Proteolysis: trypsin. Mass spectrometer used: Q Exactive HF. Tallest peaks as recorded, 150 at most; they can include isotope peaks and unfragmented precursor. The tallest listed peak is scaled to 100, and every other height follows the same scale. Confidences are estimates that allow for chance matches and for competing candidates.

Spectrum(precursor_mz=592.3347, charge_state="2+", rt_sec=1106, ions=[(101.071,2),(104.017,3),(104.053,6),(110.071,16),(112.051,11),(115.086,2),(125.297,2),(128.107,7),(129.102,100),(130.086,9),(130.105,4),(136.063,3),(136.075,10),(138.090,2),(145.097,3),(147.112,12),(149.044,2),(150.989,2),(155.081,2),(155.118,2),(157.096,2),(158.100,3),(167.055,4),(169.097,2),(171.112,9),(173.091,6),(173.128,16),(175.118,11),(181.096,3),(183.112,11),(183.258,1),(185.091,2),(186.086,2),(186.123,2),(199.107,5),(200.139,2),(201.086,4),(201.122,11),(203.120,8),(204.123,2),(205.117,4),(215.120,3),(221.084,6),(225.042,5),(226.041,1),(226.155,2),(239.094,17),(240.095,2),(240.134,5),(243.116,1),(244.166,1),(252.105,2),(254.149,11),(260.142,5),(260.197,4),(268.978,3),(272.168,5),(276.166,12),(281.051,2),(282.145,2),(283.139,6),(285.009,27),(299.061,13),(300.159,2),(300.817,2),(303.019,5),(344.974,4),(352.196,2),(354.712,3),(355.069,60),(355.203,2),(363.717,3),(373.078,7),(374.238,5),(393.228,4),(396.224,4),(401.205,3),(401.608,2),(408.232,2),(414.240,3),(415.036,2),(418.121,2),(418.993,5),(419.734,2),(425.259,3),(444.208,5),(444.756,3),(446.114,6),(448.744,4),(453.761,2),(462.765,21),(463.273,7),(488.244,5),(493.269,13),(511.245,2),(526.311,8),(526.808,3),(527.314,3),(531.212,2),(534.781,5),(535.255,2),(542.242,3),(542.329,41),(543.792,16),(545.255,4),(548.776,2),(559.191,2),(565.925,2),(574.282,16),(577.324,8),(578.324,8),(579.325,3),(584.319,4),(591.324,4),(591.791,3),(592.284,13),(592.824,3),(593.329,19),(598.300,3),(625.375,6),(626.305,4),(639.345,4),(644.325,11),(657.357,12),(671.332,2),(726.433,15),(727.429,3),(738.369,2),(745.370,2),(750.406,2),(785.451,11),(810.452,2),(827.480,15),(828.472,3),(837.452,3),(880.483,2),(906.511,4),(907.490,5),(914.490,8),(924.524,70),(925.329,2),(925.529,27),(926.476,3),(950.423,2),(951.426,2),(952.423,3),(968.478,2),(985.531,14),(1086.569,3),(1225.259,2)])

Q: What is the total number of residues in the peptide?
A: 10 residues in total.

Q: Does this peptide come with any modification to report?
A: No reportable modification.

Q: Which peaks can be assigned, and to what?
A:
| m/z | ion |
|---|---|
| 104.053 | immonium M |
| 110.071 | immonium H |
| 175.118 | y1 |
| 243.116 | b2-NH3 |
| 260.142 | b2 |
| 352.196 | internal-THL |
| 354.712 | y6-H2O^2 |
| 355.203 | y6-NH3^2 |
| 363.717 | y6^2 |
| 408.232 | y3-NH3 |
| 414.240 | y7^2 |
| 425.259 | y3 |
| 448.744 | b8^2 |
| 453.761 | y8-H2O^2 |
| 462.765 | y8^2 |
| 526.311 | y4 |
| 527.314 | y4 13C |
| 625.375 | y5 |
| 726.433 | y6 |
| 810.452 | y7-NH3 |
| 827.480 | y7 |
| 906.511 | y8-H2O |
| 907.490 | y8-NH3 |
| 924.524 | y8 |
| 925.529 | y8 13C |

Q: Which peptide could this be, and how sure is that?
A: MKPTTVTHLR
Posterior probability: 99%
Likely co-fragmented peptide: VTAEKDPANLK (2+), giving y1 147.112, b2 201.122, y2 260.197, y3 374.238, b4 401.205, y5 542.329, b6 644.325, y6 657.357, y7 785.451, y8 914.490, y9 985.531